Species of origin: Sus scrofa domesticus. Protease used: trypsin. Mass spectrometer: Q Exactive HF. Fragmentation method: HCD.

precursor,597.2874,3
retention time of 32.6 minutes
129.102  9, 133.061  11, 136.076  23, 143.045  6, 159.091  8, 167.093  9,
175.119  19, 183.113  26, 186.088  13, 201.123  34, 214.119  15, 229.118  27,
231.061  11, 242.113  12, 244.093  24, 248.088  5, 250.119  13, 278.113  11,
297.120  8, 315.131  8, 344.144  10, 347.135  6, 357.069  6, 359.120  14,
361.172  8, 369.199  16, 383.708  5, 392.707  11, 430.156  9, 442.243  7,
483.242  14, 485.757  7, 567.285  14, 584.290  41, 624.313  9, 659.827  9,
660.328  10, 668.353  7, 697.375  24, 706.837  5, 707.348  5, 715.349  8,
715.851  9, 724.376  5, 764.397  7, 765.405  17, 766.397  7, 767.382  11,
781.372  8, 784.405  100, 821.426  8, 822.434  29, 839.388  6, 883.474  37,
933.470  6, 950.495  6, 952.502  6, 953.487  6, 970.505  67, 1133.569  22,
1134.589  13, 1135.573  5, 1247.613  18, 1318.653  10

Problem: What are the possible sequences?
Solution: LDDQANYSVSLTNH(+57.02)R
ID confidence: probable

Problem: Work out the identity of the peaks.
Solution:
784.405  y6
970.505  y8
584.290  y4
883.474  y7
201.123  a2
229.118  b2
244.093  int. DQ
697.375  y5
136.076  Imm-Y
1133.569  y9
175.119  y1
1247.613  y10
369.199  y2
359.120  int. DDQ
567.285  y9++
483.242  y3
186.088  int. AN
250.119  int. NY-CO
392.707  y6++
767.382  y6-NH3
231.061  int. DD
278.113  int. NY
660.328  y11++ isotope
344.144  b3
1318.653  y11
624.313  y10++
430.156  int. DDQA
659.827  y11++
715.851  y12-NH3++ isotope
781.372  y13++
315.131  int. DQA
715.349  y12-NH3++
766.397  y6-H2O
442.243  y7++
485.757  y8++
953.487  y8-NH3
952.502  y8-H2O

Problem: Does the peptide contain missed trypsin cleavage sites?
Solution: It has none.

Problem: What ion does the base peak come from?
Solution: The peak at m/z 784.405 is assigned to y6, which represents the last 6 residues (SLTNHR), charge 1+.